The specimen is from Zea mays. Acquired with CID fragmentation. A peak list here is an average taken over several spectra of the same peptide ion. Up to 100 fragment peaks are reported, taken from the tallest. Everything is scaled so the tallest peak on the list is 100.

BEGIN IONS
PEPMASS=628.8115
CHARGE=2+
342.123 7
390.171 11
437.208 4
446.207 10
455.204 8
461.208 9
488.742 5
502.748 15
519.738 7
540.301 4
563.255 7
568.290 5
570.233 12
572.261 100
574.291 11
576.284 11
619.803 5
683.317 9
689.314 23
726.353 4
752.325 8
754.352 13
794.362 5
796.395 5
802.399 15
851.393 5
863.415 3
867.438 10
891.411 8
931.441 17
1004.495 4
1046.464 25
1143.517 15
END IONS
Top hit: IPDEIDIAHFS 99%
PTMs: none; Calculated monoisotopic mass: 1255.6085 Da; Explained intensity: 83%; Bond coverage: 10 of 10; Stretches of unproven order: none
Ions assigned: 572.261: y10++, 1046.464: y9, 689.314: y6, 931.441: y8, 502.748: b9++, 1143.517: y10, 802.399: y7, 570.233: int. PDEID, 574.291: y5, 576.284: b10++, 390.171: y3, 867.438: b8, 683.317: b6, 461.208: y4, 455.204: b4, 563.255: y10-H2O++, 342.123: int. PDE, 568.290: b5, 796.395: b7, 619.803: p-H2O++, 1004.495: b9, 437.208: int. DIAH, 540.301: a5